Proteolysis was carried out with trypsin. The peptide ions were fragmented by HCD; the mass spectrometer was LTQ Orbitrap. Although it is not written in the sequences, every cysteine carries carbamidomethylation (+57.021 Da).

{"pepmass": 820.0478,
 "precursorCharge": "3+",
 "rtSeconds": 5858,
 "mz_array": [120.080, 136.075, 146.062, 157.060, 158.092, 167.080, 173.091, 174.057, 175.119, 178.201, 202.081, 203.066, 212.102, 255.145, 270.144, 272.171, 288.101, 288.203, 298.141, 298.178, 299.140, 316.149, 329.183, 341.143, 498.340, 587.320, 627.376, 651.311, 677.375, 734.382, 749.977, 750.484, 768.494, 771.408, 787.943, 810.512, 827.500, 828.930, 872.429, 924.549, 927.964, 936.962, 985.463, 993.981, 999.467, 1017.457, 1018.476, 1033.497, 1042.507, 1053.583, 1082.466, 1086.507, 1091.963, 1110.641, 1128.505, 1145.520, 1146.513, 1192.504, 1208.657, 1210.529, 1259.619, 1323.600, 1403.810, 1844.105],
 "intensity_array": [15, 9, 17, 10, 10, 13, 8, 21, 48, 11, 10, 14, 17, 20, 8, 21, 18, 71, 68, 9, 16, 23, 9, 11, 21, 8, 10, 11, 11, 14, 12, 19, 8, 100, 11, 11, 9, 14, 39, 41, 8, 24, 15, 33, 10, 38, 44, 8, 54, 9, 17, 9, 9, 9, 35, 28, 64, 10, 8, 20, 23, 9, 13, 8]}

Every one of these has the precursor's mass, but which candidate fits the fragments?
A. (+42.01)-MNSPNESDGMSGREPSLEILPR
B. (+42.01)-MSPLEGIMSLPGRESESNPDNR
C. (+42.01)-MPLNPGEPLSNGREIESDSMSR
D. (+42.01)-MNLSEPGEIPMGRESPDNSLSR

(+42.01)-MNSPNESDGMSGREPSLEILPR, listed as A. Matches among the b and y ions: 16 for A, 2 for B, 3 for C and 3 for D.

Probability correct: 0.99
Marked peaks:
m/z 175.119: y1
m/z 272.171: y2
m/z 498.340: y4
m/z 627.376: y5
m/z 827.500: y7
m/z 924.549: y8
m/z 1053.583: y9
m/z 677.375: y12++
m/z 771.408: y14++
m/z 828.930: y15++
m/z 872.429: y16++
m/z 936.962: y17++
m/z 993.981: y18++
m/z 1042.507: y19++
m/z 174.057: b1
m/z 288.101: b2
m/z 158.092: y1-NH3
m/z 255.145: y2-NH3
m/z 734.382: y13-NH3++
m/z 927.964: y17-H2O++
m/z 985.463: y18-NH3++
m/z 1033.497: y19-H2O++
m/z 146.062: a1
m/z 202.081: internal NS
m/z 203.066: internal SD
m/z 212.102: internal PN
m/z 298.178: internal PSL
m/z 341.143: internal PNE